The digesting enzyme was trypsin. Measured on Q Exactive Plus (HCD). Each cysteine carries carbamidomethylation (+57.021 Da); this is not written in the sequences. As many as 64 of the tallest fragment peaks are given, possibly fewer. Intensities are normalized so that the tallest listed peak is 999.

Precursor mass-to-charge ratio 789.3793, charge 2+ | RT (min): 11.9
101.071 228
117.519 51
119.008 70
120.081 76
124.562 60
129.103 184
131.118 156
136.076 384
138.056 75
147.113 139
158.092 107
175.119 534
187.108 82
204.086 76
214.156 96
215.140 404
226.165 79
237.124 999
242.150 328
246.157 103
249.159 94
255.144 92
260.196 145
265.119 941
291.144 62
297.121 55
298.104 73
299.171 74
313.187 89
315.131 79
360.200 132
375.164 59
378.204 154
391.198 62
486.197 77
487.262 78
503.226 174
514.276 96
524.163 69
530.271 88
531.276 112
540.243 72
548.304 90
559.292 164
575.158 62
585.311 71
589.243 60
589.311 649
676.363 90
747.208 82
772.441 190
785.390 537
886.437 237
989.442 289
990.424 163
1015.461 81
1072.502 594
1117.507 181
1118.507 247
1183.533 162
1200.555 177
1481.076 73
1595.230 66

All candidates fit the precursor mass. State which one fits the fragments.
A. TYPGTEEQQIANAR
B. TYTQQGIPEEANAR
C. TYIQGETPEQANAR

TYIQGETPEQANAR, option C.

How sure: fairly high
Fragment assignments:
175.119,y1
246.157,y2
360.200,y3
559.292,y5
785.390,y7
886.437,y8
1072.502,y10
1200.555,y11
265.119,b2
378.204,b3
158.092,y1-NH3
1183.533,y11-NH3
237.124,a2
214.156,IQ-CO internal
242.150,IQ internal
297.121,QGE-H2O internal
299.171,IQG internal
315.131,QGE internal
540.243,PEQAN internal
101.071,immonium Q
136.076,immonium Y